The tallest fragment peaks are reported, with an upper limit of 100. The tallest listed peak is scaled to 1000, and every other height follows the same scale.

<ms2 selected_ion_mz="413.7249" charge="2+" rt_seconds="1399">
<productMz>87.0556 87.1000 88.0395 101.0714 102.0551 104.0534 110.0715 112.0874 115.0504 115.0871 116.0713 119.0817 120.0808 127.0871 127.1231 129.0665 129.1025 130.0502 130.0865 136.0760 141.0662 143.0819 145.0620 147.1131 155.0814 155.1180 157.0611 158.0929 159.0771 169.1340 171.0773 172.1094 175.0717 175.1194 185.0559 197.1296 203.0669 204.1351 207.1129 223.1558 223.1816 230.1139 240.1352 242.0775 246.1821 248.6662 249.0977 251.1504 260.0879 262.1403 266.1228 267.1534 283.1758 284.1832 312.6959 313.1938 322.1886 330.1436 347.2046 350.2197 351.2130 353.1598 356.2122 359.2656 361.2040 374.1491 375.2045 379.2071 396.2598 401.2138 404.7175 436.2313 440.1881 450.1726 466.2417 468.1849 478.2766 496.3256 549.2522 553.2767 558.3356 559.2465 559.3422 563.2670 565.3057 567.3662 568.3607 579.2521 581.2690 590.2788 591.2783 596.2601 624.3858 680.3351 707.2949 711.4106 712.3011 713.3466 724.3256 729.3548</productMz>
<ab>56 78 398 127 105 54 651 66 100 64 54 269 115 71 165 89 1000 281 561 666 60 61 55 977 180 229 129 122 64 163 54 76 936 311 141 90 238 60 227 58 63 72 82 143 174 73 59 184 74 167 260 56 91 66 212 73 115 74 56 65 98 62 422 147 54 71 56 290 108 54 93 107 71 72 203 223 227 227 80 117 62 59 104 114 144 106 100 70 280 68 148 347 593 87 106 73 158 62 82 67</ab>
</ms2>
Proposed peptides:
1. DSGAHLVK [almost certain, 99%]
PTMs: none | Molecular formula: C35H59N11O12 | Calculated monoisotopic mass: 825.4345 Da | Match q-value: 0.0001 | Stretches of unproven order: none
Annotated peaks:
88.0395	a1+
101.0714	int. GA-CO
110.0715	imm H
129.0665	int. GA
129.1025	y1-H2O+
130.0865	y1-NH3+
145.0620	int. SG
147.1131	y1+
175.0717	a2+
185.0559	b2-H2O+
203.0669	b2+
223.1558	int. HL-CO
242.0775	b3-H2O+
246.1821	y2+
248.6662	y4++
251.1504	int. HL
260.0879	b3+
284.1832	y5++
312.6959	y6++
322.1886	int. AHL
347.2046	y7-H2O++
350.2197	int. HLV
353.1598	int. SGAH
356.2122	y7++
359.2656	y3+
379.2071	int. GAHL
404.7175	p-H2O++
440.1881	a5+
450.1726	b5-H2O+
468.1849	b5+
496.3256	y4+
553.2767	a6+
567.3662	y5+
581.2690	b6+
624.3858	y6+
680.3351	b7+
711.4106	y7+

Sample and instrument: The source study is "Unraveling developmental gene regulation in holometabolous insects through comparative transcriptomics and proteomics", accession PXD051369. Biological source: Bombyx mori. Recorded for this sample: material: whole animal; time: pupa, day 3 post-pupation; stage: pupa. Protein cleavage by trypsin. MS instrument: Orbitrap Exploris 480 | fragmentation: HCD.